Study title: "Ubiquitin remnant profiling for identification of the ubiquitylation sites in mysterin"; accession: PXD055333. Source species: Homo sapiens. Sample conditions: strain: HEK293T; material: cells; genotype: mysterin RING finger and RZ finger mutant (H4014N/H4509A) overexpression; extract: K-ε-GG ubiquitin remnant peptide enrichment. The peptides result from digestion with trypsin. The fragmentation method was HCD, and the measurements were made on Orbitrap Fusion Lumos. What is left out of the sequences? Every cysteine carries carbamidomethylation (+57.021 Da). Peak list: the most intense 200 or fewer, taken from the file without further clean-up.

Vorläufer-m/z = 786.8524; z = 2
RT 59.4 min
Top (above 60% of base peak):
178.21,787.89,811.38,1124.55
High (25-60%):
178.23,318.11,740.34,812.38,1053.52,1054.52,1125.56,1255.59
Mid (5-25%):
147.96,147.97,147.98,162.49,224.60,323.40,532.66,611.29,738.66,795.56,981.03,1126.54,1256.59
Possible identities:
#1 DAMMAK(+114.04)AEYLCR (confidence 0.99)
Calculated mass: 1571.6895 Da
Intensity explained: 51%
Bonds covered: 6 of 11
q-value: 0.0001
Source protein: 26S proteasome non-ATPase regulatory subunit 6 (PSMD6, Q15008)
Residues: 102-113
Measured neutral mass: 1571.690 Da
Stretches of unproven order: D1-M3, Y9-R12
Marked peaks: y8+ at 1124.55; y6+ at 811.38; b3+ at 318.11; y7+ at 1053.52; y5+ at 740.34; y8+ iso1 at 1125.56; y6+ iso1 at 812.38; y9+ at 1255.59; y7+ iso1 at 1054.52; y4+ at 611.29; y9+ iso1 at 1256.59